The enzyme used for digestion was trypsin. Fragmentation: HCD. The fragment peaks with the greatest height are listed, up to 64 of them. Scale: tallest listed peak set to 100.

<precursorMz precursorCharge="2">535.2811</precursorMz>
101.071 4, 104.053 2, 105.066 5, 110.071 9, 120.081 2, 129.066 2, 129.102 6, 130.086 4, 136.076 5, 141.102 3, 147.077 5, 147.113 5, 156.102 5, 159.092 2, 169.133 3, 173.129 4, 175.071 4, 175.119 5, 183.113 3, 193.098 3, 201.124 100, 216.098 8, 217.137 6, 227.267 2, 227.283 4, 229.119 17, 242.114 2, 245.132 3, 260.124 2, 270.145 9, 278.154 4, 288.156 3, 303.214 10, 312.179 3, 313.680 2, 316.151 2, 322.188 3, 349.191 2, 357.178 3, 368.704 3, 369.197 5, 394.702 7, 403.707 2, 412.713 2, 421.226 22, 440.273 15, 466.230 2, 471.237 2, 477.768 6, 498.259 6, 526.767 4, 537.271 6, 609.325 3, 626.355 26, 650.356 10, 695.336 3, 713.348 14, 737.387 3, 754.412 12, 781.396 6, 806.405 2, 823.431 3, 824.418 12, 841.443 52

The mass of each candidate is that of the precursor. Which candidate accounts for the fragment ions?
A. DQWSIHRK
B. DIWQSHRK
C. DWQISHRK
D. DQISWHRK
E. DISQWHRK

DISQWHRK, candidate E. Compare the matched b and y ions: 4 for A, 7 for B, 4 for C, 7 for D and 11 for E.

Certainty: near certain
Ion assignments: 101.071 imm. Q; 110.071 imm. H; 129.102 y1-H2O+; 130.086 y1-NH3+; 147.113 y1+; 159.092 imm. W; 201.124 a2+; 216.098 internal SQ; 229.119 b2+; 288.156 a3+; 303.214 y2+; 313.680 y4++; 316.151 b3+; 369.197 y5-NH3++; 412.713 y6-NH3++; 421.226 y6++; 440.273 y3+; 477.768 y7++; 526.767 prec-NH3++; 609.325 y4-NH3+; 626.355 y4+; 737.387 y5-NH3+; 754.412 y5+; 823.431 y6-H2O+; 824.418 y6-NH3+; 841.443 y6+